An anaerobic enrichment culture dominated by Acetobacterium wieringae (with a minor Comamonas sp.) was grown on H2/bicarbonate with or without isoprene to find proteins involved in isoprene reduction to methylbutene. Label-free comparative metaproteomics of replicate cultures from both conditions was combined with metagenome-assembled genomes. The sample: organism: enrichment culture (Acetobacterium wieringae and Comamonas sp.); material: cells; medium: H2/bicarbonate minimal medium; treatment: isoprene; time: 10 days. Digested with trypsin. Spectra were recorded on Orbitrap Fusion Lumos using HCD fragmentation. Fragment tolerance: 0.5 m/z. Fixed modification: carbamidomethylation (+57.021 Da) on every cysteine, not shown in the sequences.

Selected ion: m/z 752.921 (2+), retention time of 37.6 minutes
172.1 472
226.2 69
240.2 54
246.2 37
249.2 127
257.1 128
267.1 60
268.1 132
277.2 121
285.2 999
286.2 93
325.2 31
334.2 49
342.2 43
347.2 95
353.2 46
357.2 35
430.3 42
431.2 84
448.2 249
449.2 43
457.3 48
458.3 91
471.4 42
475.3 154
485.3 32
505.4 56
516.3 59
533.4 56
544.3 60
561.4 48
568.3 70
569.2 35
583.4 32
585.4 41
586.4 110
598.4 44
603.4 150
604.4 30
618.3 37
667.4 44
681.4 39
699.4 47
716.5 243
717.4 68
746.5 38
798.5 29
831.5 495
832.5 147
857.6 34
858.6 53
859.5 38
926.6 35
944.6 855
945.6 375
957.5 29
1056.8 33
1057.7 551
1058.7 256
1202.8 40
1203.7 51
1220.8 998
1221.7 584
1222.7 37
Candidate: NGIYIIDLQQTVK
Match probability: 0.99
PTMs: none
Elemental formula: C68H113N17O21
Bond coverage: 10 of 12
Stretches of unproven order: N1-G2, V12-K13
Assigned peaks: 246.2 y2, 347.2 y3, 475.3 y4, 603.4 y5, 716.5 y6, 831.5 y7, 944.6 y8, 1057.7 y9, 1220.8 y10, 667.4 y11(2+), 172.1 b2, 285.2 b3, 448.2 b4, 561.4 b5, 457.3 y4-18, 458.3 y4-17, 585.4 y5-18, 586.4 y5-17, 699.4 y6-17, 926.6 y8-18, 1202.8 y10-18, 1203.7 y10-17, 267.1 b3-18, 268.1 b3-17, 430.3 b4-18, 431.2 b4-17, 544.3 b5-17, 257.1 a3, 533.4 a5, 449.2 b4 M+1, 604.4 y5 M+1, 717.4 y6 M+1, 832.5 y7 M+1, 945.6 y8 M+1, 1058.7 y9 M+1, 1221.7 y10 M+1